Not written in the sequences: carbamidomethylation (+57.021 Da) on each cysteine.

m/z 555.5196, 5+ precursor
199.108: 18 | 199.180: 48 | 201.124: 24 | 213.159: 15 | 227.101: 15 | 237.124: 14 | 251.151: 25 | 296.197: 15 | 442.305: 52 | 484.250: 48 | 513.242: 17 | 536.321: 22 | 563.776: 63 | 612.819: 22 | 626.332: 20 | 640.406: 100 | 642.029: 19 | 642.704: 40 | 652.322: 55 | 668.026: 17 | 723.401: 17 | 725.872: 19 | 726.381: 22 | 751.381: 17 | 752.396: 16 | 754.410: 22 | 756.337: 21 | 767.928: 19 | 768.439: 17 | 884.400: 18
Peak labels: 251.151 [b2], 296.197 [internal PVV], 442.305 [y4], 513.242 [b4], 626.332 [b5], 640.406 [y6]
Peptide matches:
- HLDFLKQPLATQKDLTGQVPTPVVK 90%
PTMs: none | Chemical formula: C127H209N33O36 | Theoretical neutral mass: 2772.5538 Da | Mass error: +2.8 ppm | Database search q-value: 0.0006 | From protein: Microtubule-associated protein 1B (MAP1B, P46821) | Species: Homo sapiens | Precursor neutral mass: 2772.562 Da

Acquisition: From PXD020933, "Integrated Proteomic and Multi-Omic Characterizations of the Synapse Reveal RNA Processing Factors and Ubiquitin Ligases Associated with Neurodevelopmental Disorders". The study's record names Homo sapiens and Mus musculus. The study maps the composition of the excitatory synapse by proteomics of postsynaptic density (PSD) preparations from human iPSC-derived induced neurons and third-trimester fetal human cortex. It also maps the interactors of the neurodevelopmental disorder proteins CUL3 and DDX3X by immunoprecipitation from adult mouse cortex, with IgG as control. Sample details: material: fetal cortex; time: third trimester; extract: postsynaptic density fraction. Cleavage enzyme: trypsin. Setup: Q Exactive, HCD.